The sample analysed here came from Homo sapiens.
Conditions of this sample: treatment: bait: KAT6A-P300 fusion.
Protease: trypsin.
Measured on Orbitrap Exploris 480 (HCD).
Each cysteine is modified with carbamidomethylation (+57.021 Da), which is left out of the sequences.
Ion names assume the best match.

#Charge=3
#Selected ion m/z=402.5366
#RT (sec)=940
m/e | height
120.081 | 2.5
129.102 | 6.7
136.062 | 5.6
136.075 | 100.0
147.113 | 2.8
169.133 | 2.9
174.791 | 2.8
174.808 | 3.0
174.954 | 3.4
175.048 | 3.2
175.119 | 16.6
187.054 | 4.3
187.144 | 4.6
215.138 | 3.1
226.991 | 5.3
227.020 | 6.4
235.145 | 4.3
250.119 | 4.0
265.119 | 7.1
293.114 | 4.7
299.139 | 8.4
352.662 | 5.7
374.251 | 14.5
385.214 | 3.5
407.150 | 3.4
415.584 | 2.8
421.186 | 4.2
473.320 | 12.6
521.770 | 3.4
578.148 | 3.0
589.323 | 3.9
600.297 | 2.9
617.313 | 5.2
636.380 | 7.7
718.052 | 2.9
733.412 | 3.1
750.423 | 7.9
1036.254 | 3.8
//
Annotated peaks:
- 136.075: immonium Y
- 175.119: y1
- 265.119: internal YE-28
- 293.114: internal YE
- 299.139: a2
- 374.251: y3
- 473.320: y4
- 521.770: y8^2
- 636.380: y5
- 750.423: y6
Interpretation: YYENYVAKR [0.99]
Mods: none
Monoisotopic mass: 1204.5877 Da
Precursor mass error: +0.2 ppm
Explained intensity: 63%
Backbone bonds with an ion: 6 of 8
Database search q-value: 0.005
Protein: E3 ubiquitin-protein ligase NRDP1 (RNF41, Q9H4P4)
Protein's organism: Homo sapiens
Neutral mass: 1204.588 Da